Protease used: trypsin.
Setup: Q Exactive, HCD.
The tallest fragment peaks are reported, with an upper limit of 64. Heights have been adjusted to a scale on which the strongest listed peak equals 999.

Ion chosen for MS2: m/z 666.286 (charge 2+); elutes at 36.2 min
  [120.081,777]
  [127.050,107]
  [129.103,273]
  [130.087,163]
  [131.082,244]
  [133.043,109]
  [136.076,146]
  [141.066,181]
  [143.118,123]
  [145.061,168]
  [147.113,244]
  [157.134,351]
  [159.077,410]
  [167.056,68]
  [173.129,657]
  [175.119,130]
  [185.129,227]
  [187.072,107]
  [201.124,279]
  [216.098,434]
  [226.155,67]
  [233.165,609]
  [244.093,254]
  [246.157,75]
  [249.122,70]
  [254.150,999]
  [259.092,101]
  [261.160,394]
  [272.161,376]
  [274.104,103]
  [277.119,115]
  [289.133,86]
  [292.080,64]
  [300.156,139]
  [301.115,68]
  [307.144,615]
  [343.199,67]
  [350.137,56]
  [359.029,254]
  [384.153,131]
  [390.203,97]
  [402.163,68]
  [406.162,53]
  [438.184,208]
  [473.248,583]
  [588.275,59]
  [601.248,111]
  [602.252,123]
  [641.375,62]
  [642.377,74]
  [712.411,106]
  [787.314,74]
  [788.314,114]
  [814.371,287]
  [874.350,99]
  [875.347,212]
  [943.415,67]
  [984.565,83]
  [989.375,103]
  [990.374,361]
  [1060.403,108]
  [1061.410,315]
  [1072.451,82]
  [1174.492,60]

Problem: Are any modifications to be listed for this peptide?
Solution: Yes, the peptide bears carbamidomethylation on C11.

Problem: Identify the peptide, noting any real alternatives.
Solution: ASLADSGEYMC[+57.0215]K (very strong)

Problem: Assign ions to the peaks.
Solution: 147.113 = y1; 307.144 = y2; 438.184 = y3; 601.248 = y4; 787.314 = y6; 874.350 = y7; 989.375 = y8; 1060.403 = y9; 159.077 = b2; 272.161 = b3; 343.199 = b4; 129.103 = y1-H2O; 130.087 = y1-NH3; 289.133 = y2-H2O; 141.066 = b2-H2O; 254.150 = b3-H2O; 131.082 = a2; 274.104 = int ADS; 300.156 = int LAD; 350.137 = int GEY; 133.043 = imm(C(cam)); 136.076 = imm(Y)

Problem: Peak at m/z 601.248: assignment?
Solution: m/z 601.248 corresponds to y4, i.e. the last 4 residues (YMCK), charge 1+.

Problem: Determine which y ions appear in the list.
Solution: y1, y2, y3, y4, y6, y7, y8 and y9.

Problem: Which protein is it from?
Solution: Pro-neuregulin-1, membrane-bound isoform (NRG1, Q02297), residues 102 to 113.

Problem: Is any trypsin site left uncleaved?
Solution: None were missed.